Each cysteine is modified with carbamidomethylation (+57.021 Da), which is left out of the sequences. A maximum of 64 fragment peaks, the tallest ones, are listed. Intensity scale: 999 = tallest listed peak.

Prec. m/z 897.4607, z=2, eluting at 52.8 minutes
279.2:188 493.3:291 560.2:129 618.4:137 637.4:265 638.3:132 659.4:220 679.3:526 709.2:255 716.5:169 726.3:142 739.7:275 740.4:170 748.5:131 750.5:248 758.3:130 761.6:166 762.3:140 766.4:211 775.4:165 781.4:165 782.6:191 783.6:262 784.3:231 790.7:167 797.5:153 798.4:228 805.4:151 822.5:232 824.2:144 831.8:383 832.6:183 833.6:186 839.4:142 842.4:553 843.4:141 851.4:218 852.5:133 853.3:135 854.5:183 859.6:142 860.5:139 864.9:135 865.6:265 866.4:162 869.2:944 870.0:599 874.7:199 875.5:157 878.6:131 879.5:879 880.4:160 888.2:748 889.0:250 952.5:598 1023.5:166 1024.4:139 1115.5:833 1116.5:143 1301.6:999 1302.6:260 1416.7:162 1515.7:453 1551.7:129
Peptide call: SLDPVQKALYWDVM[+15.9949]L (0.99)
Error: -0.1 ppm
Matched intensity: 41%
Bonds covered: 8 of 14
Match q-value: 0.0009
Fragment annotation: 1301.6 is b11, 1115.5 is b10, 888.2 is prec-H2O++, 952.5 is b9, 842.4 is y6, 679.3 is y5, 1515.7 is b13, 831.8 is b14++, 493.3 is y4, 1302.6 is b11 iso1, 822.5 is b8-NH3, 279.2 is y2, 740.4 is a7 or y12++, 1416.7 is b12, 797.5 is y13++, 1116.5 is b10 iso1, 839.4 is b8, 843.4 is y6 iso1

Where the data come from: The sample: run type: standard; material: synthetic tryptic peptide pool. Instrument = Orbitrap Fusion ETD; fragmentation = CID. The fragment scans are low resolution (about ±0.5 m/z). Material: synthetic peptides.